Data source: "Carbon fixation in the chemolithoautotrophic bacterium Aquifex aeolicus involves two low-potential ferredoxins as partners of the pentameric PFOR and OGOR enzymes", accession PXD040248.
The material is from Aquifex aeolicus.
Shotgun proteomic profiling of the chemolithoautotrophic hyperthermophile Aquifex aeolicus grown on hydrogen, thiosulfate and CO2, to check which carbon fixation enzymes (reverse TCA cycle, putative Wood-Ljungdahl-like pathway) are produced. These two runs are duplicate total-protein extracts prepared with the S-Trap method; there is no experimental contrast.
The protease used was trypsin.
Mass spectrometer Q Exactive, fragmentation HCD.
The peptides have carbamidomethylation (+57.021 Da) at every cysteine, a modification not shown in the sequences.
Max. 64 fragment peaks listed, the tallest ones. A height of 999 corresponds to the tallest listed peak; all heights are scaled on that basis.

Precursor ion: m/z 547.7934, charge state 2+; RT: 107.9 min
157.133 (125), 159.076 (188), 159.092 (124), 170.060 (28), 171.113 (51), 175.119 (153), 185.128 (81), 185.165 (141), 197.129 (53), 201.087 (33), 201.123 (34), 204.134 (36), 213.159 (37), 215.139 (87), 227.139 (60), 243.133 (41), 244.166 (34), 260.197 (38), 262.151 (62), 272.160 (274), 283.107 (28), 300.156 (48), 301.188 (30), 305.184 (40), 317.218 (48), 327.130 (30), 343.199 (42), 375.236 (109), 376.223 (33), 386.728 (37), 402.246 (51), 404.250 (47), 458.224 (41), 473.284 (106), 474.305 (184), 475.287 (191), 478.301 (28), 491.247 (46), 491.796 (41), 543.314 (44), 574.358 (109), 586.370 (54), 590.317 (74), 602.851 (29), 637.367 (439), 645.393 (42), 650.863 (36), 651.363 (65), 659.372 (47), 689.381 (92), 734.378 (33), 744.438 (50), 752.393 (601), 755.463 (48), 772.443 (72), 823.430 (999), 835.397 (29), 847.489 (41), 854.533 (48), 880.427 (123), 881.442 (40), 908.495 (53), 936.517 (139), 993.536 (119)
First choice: TGLADYVLSR, probability 99%
Mods: none
Monoisotopic mass: 1093.5768 Da
Mass error: -4.1 ppm
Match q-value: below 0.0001
Species: Aquifex aeolicus
Neutral mass: 1093.572 Da
Peak identities: LA-CO internal at 157.133 | b2 at 159.076 | GL internal at 171.113 | y1 at 175.119 | LA internal at 185.128 | VL-CO internal at 185.165 | LS internal at 201.123 | VL internal at 213.159 | a3 at 244.166 | y2 at 262.151 | b3 at 272.160 | LAD internal at 300.156 | b4 at 343.199 | y3 at 375.236 | YVL internal at 376.223 | b5 at 458.224 | y4 at 474.305 | DYVL internal at 491.247 | y5 at 637.367 | y6-H2O at 734.378 | y6 at 752.393 | y7 at 823.430 | y8 at 936.517 | y9 at 993.536